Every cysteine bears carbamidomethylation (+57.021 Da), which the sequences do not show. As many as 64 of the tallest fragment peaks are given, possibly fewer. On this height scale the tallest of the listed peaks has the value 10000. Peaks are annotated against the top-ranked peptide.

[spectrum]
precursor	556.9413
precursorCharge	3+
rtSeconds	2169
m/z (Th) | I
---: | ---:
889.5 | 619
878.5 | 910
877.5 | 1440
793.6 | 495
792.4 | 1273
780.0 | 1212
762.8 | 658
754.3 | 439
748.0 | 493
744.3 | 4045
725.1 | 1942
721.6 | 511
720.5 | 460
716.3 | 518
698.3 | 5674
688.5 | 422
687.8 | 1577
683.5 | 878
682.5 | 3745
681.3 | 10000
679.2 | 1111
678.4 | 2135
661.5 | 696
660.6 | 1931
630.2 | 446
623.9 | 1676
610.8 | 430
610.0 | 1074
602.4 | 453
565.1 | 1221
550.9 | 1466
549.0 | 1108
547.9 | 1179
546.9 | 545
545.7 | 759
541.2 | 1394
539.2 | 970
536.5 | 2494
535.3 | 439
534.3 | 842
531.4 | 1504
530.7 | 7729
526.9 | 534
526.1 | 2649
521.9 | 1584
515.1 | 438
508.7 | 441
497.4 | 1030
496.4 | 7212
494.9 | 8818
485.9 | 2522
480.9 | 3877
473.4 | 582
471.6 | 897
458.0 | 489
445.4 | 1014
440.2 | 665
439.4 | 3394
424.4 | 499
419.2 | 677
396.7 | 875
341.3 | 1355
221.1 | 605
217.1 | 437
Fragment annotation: 419.2 y3, 534.3 y4, 681.3 y5, 341.3 y5^2+, 877.5 y7, 439.4 y7^2+, 496.4 y8^2+, 610.0 y10^2+, 660.6 y11^2+, 725.1 y12^2+, 221.1 b2, 565.1 b5, 678.4 b6, 792.4 b7, 396.7 b7^2+, 889.5 b8, 445.4 b8^2+, 494.9 b9^2+, 748.0 b13^2+, 485.9 b9-18^2+, 550.9 p-18^3+, 682.5 y5 isotope, 793.6 b7 isotope, 878.5 y7 isotope
Ranking:
  GYETNINPVFDMLR	0.99
Elemental formula: C74H113N19O23S
Bond coverage: 11 of 13

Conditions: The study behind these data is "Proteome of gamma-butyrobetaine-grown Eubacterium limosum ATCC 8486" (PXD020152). The sample under study is from Eubacterium limosum. The sample: strain: ATCC 8486; genome: CP019962.1; material: cells; treatment: gamma-butyrobetaine as growth substrate; dose: 50 mM; medium: defined anaerobic low salt medium. Digest: trypsin. These spectra were measured on Orbitrap Fusion. Low-resolution MS/MS; allow 0.5 m/z on fragment masses.